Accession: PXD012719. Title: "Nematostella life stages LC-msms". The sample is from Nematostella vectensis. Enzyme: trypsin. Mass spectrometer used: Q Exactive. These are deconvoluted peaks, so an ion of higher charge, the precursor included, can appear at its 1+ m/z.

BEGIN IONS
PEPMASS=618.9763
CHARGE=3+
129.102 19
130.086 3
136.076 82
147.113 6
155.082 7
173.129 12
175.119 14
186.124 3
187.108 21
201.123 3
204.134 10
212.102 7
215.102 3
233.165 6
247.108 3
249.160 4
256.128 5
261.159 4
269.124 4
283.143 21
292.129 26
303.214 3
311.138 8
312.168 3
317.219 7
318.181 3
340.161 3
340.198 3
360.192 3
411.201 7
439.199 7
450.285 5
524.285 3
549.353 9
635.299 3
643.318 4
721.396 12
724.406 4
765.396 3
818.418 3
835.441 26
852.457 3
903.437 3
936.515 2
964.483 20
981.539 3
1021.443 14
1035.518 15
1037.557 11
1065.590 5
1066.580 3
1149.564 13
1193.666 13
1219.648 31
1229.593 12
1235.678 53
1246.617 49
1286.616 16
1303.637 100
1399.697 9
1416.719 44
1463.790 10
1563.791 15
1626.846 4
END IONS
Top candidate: (cam)-AYFLGPNAENGDVFKR, favoured, 70% or other, outside chance, 30%
Precursor neutral mass: 1853.907 Da
Assigned peaks:
Imm-Y: 136.076
int GP: 155.082
y1: 175.119
int DV-CO: 187.108
int PN: 212.102
int DV: 215.102
int FL-CO: 233.165
int FL: 261.159
int GPN: 269.124
int YF-CO: 283.143
b2: 292.129
y2: 303.214
int YF: 311.138
int FLG: 318.181
int GPNA: 340.161
a3: 411.201
b3: 439.199
y3: 450.285
y4: 549.353
y12-H2O^2: 643.318
y6: 721.396
y7-NH3: 818.418
y7: 835.441
y8: 964.483
y9: 1035.518
y10: 1149.564
y11-NH3: 1229.593
y11: 1246.617
y12-NH3: 1286.616
y12: 1303.637
y13-NH3: 1399.697
y13: 1416.719
y14: 1563.791